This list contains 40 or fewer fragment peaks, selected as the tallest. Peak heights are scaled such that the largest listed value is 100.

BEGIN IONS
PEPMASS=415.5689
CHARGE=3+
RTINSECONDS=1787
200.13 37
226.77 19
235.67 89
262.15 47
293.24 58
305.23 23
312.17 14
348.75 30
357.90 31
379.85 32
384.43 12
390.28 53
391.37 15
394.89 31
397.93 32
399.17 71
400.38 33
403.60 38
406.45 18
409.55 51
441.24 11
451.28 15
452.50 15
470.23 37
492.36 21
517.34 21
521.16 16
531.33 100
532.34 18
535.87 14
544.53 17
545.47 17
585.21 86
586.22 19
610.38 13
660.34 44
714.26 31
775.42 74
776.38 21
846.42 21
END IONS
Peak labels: 262.15 = y2; 399.17 = y3; 200.13 = y3 2+; 470.23 = y4; 235.67 = y4 2+; 585.21 = y5; 293.24 = y5 2+; 714.26 = y6; 357.90 = y6 2+; 531.33 = b2; 660.34 = b3; 775.42 = b4; 846.42 = b5; 492.36 = b6 2+; 535.87 = b7 2+; 226.77 = y4-H2O 2+; 348.75 = y6-H2O 2+; 390.28 = a1; 409.55 = precursor-H2O 3+; 532.34 = b2 isotope; 586.22 = y5 isotope; 776.38 = b4 isotope
Rank 1: (tmtpro)-ILEDAHSR
Confidence: near certain, 99%
Explained intensity: 72%
Backbone bonds with an ion: 6 of 7
Taxon: Homo sapiens
Stretches of unproven order: I1-L2

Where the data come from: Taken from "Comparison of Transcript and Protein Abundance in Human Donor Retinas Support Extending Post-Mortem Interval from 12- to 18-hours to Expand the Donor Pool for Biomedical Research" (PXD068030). The sample originates from Homo sapiens. Conditions of this sample: material: retina (macular punch inferior to fovea); mixed in multiplex: post-mortem interval 12 h and 18 h, 7 donors; fraction: high pH fraction 20% acetonitrile. The digesting enzyme was trypsin. Precursors were fragmented using CID; instrument: Orbitrap Eclipse. Low-resolution MS/MS; allow 0.5 m/z on fragment masses.